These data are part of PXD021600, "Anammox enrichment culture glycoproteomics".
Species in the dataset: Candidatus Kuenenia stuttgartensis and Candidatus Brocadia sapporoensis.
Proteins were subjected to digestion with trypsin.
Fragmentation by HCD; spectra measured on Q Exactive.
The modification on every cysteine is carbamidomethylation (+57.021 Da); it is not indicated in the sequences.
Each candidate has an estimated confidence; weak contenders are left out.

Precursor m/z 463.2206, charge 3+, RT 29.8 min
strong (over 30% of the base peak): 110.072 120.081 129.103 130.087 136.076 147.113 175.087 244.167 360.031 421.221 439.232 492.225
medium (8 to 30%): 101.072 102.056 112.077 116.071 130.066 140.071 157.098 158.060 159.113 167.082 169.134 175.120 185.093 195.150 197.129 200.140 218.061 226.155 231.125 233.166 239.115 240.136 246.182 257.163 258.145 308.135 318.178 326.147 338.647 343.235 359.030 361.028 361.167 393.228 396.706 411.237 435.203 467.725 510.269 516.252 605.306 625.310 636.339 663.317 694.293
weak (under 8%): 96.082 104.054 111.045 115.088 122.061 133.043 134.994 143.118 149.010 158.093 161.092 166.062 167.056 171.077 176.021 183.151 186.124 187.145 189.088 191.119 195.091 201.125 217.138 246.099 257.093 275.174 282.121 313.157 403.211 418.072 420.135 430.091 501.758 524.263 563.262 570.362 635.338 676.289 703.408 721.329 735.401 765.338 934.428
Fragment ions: 147.113 y1 +K, 275.174 y2 +Q, 435.203 y3 +C, 492.225 y4 +G, 765.338 y6 +AW[Oxidation], 239.115 b2 +HT, 326.147 b3 +S, 439.232 b4 +L, 129.103 y1-18, 130.087 y1-17, 257.163 y2-18, 258.145 y2-17, 308.135 b3-18, 421.221 b4-18, 605.306 b6-18, 411.237 a4, 420.135 internal-W[Oxidation]GC, 101.072 imm Q, 110.072 imm H, 133.043 imm C(cam)
Sequences that fit:
1) HTSLPSAW[Oxidation]GCQK [likely]
Observed mass: 1386.640 Da